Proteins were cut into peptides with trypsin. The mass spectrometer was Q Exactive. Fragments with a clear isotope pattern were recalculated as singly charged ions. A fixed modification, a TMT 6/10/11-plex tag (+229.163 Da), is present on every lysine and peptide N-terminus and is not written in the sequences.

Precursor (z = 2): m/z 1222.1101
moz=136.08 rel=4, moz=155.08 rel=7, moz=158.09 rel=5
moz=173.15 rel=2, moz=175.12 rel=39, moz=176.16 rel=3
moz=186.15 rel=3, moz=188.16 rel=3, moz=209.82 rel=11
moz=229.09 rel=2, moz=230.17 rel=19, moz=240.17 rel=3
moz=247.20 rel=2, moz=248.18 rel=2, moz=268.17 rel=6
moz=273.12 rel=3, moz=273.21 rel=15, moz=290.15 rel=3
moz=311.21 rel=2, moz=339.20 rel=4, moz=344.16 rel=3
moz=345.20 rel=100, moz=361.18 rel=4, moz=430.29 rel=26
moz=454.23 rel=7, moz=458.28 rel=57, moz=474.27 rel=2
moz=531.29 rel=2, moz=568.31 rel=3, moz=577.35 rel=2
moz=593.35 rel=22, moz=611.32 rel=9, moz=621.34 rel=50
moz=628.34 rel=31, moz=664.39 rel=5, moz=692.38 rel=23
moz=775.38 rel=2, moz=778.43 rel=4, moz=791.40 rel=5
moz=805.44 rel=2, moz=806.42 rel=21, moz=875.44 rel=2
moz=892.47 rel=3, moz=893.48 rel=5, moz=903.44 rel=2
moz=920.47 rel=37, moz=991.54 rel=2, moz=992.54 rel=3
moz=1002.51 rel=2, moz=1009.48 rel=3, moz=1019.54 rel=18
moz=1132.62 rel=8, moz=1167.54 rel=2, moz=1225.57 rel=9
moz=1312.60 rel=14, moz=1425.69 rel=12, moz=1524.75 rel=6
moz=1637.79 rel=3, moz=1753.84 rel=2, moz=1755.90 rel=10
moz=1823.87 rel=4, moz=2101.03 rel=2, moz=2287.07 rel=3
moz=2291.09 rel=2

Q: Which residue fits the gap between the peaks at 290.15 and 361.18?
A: The difference is 71.03, which corresponds to alanine (A), residue mass 71.04.

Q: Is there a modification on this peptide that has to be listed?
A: None.

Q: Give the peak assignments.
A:
136.08,imm. Y
155.08,int. PG
158.09,y1-NH3
175.12,y1
229.09,int. NN
230.17,cleaved tag
268.17,int. PGI
273.12,y2-NH3
290.15,y2
339.20,int. PGIA
344.16,y3-NH3
345.20,b1
361.18,y3
430.29,a2
454.23,int. PGIAD
458.28,b2
474.27,y4
531.29,y5
593.35,a3
611.32,y6-NH3
621.34,b3
628.34,y6
664.39,a4
692.38,b4
778.43,a5
791.40,y7
806.42,b5
892.47,a6
903.44,b6-NH3
920.47,b6
991.54,a7
1002.51,b7-NH3
1009.48,y9
1019.54,b7
1132.62,b8
1167.54,y11
1637.79,y16

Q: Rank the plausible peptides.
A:
* DLYANNVLSGGTSMYPGIADR (confidence 99%)

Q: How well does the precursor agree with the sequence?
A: The calculated m/z is 1222.1099, so the error is +0.2 ppm.